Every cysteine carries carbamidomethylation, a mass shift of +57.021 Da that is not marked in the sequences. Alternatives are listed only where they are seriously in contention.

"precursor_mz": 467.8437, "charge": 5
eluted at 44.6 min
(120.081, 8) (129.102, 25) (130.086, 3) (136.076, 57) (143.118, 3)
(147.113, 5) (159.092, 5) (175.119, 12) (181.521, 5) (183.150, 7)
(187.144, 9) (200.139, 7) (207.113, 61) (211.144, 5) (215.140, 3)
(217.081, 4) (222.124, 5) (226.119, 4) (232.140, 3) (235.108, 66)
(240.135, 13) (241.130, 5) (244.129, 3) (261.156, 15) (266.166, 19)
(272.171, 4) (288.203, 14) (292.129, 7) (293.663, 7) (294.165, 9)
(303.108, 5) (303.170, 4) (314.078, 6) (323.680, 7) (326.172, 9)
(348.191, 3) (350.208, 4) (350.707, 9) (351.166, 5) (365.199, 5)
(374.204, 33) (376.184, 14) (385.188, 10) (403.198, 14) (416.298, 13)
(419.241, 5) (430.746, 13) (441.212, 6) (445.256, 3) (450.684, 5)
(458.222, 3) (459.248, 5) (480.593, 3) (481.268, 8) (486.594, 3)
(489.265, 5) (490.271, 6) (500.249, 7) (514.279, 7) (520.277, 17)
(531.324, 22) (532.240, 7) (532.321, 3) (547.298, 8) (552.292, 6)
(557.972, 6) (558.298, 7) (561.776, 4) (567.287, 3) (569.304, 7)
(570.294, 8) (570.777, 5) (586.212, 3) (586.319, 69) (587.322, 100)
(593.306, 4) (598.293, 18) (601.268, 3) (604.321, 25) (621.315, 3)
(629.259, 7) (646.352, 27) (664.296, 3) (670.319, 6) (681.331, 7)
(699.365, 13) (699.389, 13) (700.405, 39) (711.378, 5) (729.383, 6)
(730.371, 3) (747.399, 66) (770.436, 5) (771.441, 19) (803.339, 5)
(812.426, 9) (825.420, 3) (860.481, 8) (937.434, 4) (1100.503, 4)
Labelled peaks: 136.076 is imm(Y), 175.119 is y1, 200.139 is y3-NH3^2, 226.119 is int. PAG, 240.135 is b2-H2O, 266.166 is y4^2, 288.203 is y2, 323.680 is y5^2, 365.199 is y6-H2O^2, 374.204 is y6^2, 403.198 is b3-H2O, 416.298 is y3, 430.746 is y7^2, 458.222 is int. ENLT, 481.268 is y8^2, 486.594 is y13^3, 520.277 is y14^3, 531.324 is y4, 532.240 is b4-H2O, 557.972 is y15^3, 567.287 is y10^2, 593.306 is b10-NH3^2, 621.315 is b11-H2O^2, 646.352 is y5, 664.296 is b5, 729.383 is y13^2, 730.371 is y6-NH3, 747.399 is y6, 860.481 is y7
Match: EKYENLTRPAGDTLTDDKLR
Confidence: confident
Theoretical neutral mass: 2334.1816 Da
Mass error: +0.2 ppm
Matched intensity: 34%
Bonds covered: 12 of 19
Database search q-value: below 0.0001
Residues whose order the peaks leave open: E1-N5, R8-A10, G11-D12
Likely also present: YALPIDNK (2+, m/z 467.26): 147.113 is y1, 235.108 is b2, 261.156 is y2, 348.191 is b3, 376.184 is y3, 489.265 is y4, 586.319 is y5, 770.436 is y7

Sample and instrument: Sampled organism(s): Lathyrus oleraceus. Sample details: material: chloroplast membrane fraction; extract: sucrose gradient membrane fraction, in-gel tryptic digest. The digest was prepared with trypsin. MS used: Orbitrap Eclipse.